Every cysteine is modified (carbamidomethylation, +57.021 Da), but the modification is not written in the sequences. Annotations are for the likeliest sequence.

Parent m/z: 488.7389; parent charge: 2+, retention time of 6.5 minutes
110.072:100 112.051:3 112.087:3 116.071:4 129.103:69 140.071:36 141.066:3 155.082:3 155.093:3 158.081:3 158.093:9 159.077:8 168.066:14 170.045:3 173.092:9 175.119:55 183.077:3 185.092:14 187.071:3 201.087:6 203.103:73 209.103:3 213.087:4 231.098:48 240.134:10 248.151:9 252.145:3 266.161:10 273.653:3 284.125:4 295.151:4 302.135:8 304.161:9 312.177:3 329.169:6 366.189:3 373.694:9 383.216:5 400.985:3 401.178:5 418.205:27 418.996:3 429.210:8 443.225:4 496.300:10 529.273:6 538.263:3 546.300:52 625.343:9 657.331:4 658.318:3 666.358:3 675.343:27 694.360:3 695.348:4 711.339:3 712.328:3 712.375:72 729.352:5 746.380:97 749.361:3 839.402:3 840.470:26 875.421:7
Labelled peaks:
175.12: y1 +R
304.16: y2 +E
418.21: y3 +N
546.30: y4 +K
273.65: y4 2+
675.34: y5 +E
746.38: y6 +A
373.69: y6 2+
875.42: y7 +E
231.10: b2 +TE
302.14: b3 +A
158.09: y1-NH3
401.18: y3-NH3
529.27: y4-NH3
657.33: y5-H2O
658.32: y5-NH3
329.17: y5-H2O 2+
729.35: y6-NH3
429.21: y7-H2O 2+
213.09: b2-H2O
284.13: b3-H2O
203.10: a2
173.09: internal-EA-CO
183.08: internal-EA-H2O
201.09: internal-EA
443.23: internal-AEKN
112.09: immonium R-NH3
Top hit: TEAEKNER
P(correct): 99%
Mods: none; Molecular formula: C38H65N13O17; Precursor mass error: +1.1 ppm; Neutral mass: 975.463 Da

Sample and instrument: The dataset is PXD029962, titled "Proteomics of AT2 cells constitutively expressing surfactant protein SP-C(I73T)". The sample is from Mus musculus. Experimental condition: strain: C57BL/6J; material: isolated lung alveolar type 2 cells; genotype: wild type (WT/CreERT). Digest: trypsin. Acquisition details: instrument Q Exactive HF, fragmentation HCD.